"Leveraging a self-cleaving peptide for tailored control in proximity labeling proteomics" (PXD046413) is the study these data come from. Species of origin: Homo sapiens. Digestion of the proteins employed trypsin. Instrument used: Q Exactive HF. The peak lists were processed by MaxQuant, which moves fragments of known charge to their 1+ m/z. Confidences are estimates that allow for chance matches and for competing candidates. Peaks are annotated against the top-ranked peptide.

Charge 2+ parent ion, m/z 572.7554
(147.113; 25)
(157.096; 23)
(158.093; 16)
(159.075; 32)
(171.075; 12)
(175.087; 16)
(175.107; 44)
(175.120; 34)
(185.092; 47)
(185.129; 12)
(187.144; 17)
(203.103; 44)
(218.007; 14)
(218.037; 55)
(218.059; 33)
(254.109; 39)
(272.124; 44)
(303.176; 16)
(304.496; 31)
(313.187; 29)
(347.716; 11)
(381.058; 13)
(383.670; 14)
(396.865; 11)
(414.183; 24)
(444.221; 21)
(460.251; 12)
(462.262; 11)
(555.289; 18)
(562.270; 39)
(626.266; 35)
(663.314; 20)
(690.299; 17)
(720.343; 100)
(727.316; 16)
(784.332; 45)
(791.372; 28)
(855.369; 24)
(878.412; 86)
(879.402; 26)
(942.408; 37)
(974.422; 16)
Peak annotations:
720.343	y_7-CH4SO
878.412	y_9-CH4SO
185.092	b_2-H2O
784.332	y_7
272.124	b_3-H2O
175.107	a_2
203.103	b_2
562.270	y_5-CH4SO
942.408	y_9
626.266	y_5
175.120	y_1
791.372	y_8-CH4SO
855.369	y_8
663.314	y_6-CH4SO
727.316	y_6
158.093	y_1-NH3
383.670	y_7-H2O²⁺
Assignment: TTSAGTGGM(+15.99)W(+3.99)R, probability 85%; else other, probability 15%
Chemical formula: C45H73N15O18S
Explained intensity: 56%
Cleavages seen: 6 of 10
Protein match: Protein transport protein Sec61 subunit beta (SEC61B, P60468)
Protein positions: 47-57
Organism: Homo sapiens